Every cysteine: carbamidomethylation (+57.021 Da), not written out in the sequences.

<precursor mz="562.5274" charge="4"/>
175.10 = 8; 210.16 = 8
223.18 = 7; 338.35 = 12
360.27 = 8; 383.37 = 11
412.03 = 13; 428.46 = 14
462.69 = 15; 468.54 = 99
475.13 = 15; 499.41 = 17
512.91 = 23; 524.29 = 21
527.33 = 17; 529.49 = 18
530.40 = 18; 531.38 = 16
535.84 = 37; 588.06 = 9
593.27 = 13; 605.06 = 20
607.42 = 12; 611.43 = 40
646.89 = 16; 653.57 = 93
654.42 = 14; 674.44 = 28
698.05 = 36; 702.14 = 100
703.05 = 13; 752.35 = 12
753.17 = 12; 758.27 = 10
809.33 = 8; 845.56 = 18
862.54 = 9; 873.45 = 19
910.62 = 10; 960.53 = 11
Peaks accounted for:
b2-H2O	210.16
y7++	383.37
y8++	412.03
y4	428.46
y14+++	468.54
y5	499.41
y17+++	588.06
y12++	605.06
b12-H2O++ or y6-NH3	611.43
y13++	653.57
y20+++	674.44
y21+++	698.05
y14++	702.14
y15++	752.35
b8	845.56
b18++	910.62
Suggested sequence: [+27.9949]-KASGDKETPPAEGEGHEAPIAK
Confidence: 0.40
Other contenders: KAS[+27.9949]GDKETPPAEGEGHEAPIAK 0.20; K[+27.9949]ASGDKETPPAEGEGHEAPIAK 0.15; KASGDK[+27.9949]ETPPAEGEGHEAPIAK 0.10
The site of the modification is ambiguous.

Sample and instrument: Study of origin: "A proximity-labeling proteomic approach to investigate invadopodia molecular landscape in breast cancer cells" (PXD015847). Species of origin: Homo sapiens. The sample: strain: MDA-MB-231; material: cells; extract: avidin pulldown of biotinylated proteins. The peptides result from digestion with trypsin. Instrument | LTQ Orbitrap Velos. The fragment scans are low resolution (about ±0.5 m/z).